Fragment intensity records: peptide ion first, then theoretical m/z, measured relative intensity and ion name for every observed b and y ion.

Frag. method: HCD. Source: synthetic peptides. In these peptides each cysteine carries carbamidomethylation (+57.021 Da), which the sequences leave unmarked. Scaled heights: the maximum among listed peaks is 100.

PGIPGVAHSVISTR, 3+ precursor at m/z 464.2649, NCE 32
155.08 85 b2
175.12 5 y1
268.17 31 b3
276.17 1 y2
363.20 11 y3
365.21 4 b8^2
400.22 13 y7^2
408.72 2 b9^2
422.24 2 b5
435.74 9 y8^2
458.26 2 b10^2
476.28 15 y4
485.28 5 y9^2
513.79 13 y10^2
514.80 2 b11^2
521.31 2 b6
562.31 100 y11^2
575.35 11 y5
592.35 3 b7
618.86 2 y12^2
647.37 3 y13^2
662.38 36 y6
729.40 1 b8
799.44 19 y7
870.48 12 y8
969.55 1 y9
1026.57 3 y10
1028.59 1 b11
1123.62 2 y11

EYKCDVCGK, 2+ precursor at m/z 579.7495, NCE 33
147.11 72 y1
204.13 80 y2
364.16 38 y3
433.70 67 y7^2
463.23 30 y4
515.23 63 y8^2
578.26 17 y5
738.29 100 y6
866.39 40 y7

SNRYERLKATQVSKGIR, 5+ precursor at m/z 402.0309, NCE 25
144.61 3 y2^2
173.12 12 y3^2
175.12 24 y1
179.60 1 b3^2
202.08 1 b2
237.16 4 y4^2
263.16 5 y7^3
280.68 9 y5^2
288.20 11 y2
296.85 4 y8^3
320.53 5 y9^3
330.21 25 y6^2
345.22 100 y3
349.86 3 b8^3
358.18 3 b3
373.54 15 b9^3
394.24 16 y7^2
403.70 6 b6^2
407.22 16 b10^3
444.77 17 y8^2
449.91 8 b11^3
460.24 4 b7^2
473.32 13 y4
480.29 13 y9^2
482.93 8 b12^3
495.97 4 y13^3
511.94 16 b13^3
524.29 33 b8^2
544.33 2 y10^2
550.32 2 y14^3
554.64 9 b14^3
559.81 6 b9^2
560.35 16 y5
610.33 2 b10^2
650.29 2 b5
659.42 4 y6
674.36 12 b11^2
723.89 7 b12^2
767.41 6 b13^2